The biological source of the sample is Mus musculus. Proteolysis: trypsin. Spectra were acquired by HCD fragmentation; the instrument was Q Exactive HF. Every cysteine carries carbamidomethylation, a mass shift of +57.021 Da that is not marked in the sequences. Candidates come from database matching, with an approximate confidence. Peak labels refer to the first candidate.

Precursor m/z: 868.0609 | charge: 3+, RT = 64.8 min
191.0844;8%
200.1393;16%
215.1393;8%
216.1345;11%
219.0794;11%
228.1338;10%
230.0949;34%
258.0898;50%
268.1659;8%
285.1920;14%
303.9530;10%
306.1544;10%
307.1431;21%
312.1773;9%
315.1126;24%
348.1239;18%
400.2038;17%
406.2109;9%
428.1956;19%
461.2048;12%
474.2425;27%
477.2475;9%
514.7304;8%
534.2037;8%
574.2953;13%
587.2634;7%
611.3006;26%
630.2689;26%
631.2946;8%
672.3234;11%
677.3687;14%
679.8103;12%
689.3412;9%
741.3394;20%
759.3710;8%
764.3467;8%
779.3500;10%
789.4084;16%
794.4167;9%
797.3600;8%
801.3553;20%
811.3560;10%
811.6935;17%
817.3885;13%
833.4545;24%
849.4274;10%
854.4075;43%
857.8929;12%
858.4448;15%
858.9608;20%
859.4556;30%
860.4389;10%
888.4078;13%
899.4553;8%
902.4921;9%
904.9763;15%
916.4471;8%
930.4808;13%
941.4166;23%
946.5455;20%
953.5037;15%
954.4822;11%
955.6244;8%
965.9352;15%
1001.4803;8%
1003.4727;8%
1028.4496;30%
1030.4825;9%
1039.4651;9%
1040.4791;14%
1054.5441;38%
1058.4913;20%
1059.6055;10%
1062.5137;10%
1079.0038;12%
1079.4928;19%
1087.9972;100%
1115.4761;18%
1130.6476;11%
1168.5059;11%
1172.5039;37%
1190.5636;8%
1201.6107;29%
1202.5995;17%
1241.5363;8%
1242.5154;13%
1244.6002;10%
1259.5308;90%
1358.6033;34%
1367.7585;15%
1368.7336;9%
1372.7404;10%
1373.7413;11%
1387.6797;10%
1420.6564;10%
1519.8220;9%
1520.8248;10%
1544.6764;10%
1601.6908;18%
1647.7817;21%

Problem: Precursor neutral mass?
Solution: From (m/z − 1.00728) × 3 we get 2601.161 Da.

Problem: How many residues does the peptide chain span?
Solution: 25 amino acid residues.

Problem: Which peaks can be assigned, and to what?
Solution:
- 230.0949: int(PC-CO)
- 258.0898: int(PC)
- 268.1659: b3
- 306.1544: y5++
- 315.1126: int(GPC)
- 400.2038: a4
- 428.1956: b4
- 461.2048: int(PFSE)
- 474.2425: y4
- 514.7304: y10++
- 611.3006: y5
- 630.2689: y13++
- 672.3234: b6
- 679.8103: y14++
- 741.3394: b7-H2O
- 764.3467: y15-NH3++
- 779.3500: y7-H2O
- 797.3600: y7
- 801.3553: y16++
- 811.3560: y23+++
- 811.6935: y23+++ iso1
- 857.8929: y17++
- 888.4078: b8
- 941.4166: y9
- 965.9352: y19++
- 1001.4803: b9
- 1028.4496: y10
- 1030.4825: y20-H2O++
- 1039.4651: y20++
- 1040.4791: b10-H2O
- 1058.4913: b10
- 1079.0038: y21-H2O++
- 1079.4928: y21-NH3++
- 1087.9972: y21++
- 1115.4761: y11
- 1172.5039: y12
- 1241.5363: y13-H2O
- 1242.5154: y13-NH3
- 1244.6002: b11
- 1259.5308: y13
- 1358.6033: y14
- 1544.6764: y15
- 1601.6908: y16

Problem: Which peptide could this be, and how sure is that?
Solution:
  LGPCPFSELGWVSGSSSGGEHGNQR (confidence 99%)
Another precursor seems to contribute: SMEWFTVIEHYHR (2+), giving b2 219.0794, y2 312.1773, b3 348.1239, b4 534.2037, y8 1054.5441, y9 1201.6107, y12 1647.7817